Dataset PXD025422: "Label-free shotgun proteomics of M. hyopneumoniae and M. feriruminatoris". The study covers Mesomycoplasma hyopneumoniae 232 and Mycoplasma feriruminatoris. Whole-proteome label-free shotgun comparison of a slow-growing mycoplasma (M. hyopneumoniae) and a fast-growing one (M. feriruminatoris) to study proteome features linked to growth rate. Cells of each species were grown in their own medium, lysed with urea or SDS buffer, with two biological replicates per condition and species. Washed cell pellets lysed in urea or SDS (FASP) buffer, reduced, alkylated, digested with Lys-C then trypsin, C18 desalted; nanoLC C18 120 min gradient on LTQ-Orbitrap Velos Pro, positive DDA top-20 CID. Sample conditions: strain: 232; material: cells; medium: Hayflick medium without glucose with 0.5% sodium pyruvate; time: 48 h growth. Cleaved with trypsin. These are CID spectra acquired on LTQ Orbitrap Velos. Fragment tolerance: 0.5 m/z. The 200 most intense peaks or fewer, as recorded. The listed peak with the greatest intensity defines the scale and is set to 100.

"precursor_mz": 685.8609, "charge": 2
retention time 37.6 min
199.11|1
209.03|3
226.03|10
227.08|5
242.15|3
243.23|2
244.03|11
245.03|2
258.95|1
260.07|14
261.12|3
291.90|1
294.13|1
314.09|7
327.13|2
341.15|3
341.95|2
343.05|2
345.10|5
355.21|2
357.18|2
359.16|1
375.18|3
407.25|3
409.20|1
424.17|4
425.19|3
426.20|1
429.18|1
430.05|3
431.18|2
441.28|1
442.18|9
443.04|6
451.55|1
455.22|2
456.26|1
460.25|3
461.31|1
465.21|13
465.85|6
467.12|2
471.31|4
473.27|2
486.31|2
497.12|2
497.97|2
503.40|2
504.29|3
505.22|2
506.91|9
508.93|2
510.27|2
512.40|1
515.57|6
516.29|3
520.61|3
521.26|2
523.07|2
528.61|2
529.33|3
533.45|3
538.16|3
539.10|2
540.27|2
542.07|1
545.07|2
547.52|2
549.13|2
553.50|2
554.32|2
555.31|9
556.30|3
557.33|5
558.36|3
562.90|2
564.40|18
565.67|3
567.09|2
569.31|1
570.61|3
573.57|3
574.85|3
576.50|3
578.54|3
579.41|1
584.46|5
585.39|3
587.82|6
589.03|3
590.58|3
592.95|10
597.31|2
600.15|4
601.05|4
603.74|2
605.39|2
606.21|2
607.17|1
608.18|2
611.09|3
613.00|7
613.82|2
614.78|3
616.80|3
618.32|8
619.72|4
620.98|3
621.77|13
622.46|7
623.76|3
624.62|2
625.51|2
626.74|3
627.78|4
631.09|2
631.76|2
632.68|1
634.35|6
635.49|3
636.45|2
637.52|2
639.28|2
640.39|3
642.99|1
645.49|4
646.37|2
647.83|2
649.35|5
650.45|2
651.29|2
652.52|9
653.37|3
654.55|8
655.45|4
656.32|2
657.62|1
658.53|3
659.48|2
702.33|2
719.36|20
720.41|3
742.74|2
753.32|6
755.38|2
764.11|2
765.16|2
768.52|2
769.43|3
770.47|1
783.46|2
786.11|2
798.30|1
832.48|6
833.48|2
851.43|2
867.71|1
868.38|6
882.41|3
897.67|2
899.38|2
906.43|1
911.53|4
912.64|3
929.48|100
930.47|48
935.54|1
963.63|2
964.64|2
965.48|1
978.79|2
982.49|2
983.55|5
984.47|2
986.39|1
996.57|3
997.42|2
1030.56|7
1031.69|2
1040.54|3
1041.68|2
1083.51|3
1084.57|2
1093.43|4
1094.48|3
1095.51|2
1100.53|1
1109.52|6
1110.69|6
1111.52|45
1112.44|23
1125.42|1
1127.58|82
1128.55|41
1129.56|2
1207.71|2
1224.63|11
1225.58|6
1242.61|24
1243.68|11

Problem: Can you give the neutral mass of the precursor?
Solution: 1369.707 Da, found by subtracting 1.00728 from the m/z and multiplying the difference by 2.

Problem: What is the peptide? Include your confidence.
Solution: KDPTPITNEDLK (very high, 99%)

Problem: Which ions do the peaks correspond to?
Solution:
- y8, 929.48
- y10, 1127.58
- y8 13C, 930.47
- b10, 1111.52
- y10 13C, 1128.55
- y11, 1242.61
- b10 13C, 1112.44
- y6, 719.36
- y10^2, 564.40
- y2, 260.07
- y8^2, 465.21
- y11^2, 621.77
- b11, 1224.63
- b2, 244.03
- y11 13C, 1243.68
- b2-H2O, 226.03
- b6, 652.52
- y10-H2O^2, 555.31
- b4, 442.18
- y9-H2O^2, 506.91
- y5, 618.32
- y9, 1030.56
- y7, 832.48
- b6-H2O, 634.35
- b7, 753.32
- b4-H2O, 424.17
- b3, 341.15
- y3, 375.18
- y6 13C, 720.41
- y4, 504.29
- y2-H2O, 242.15
- b6-H2O 13C, 635.49
- b9, 996.57
- b6 13C, 653.37
- y9 13C, 1031.69
- y3-H2O, 357.18
- b9 13C, 997.42
- y7 13C, 833.48

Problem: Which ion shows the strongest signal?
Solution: m/z 929.48 is assigned as y8, that is, the last 8 residues (PITNEDLK), charge 1+.

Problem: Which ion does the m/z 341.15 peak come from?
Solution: m/z 341.15 is labelled b3, which refers to the first 3 residues (KDP), charge 1+.

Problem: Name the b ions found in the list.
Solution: b2, b3, b4, b6, b7, b9, b10 and b11.

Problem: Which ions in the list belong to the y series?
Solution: y2, y3, y4, y5, y6, y7, y8, y9, y10 and y11.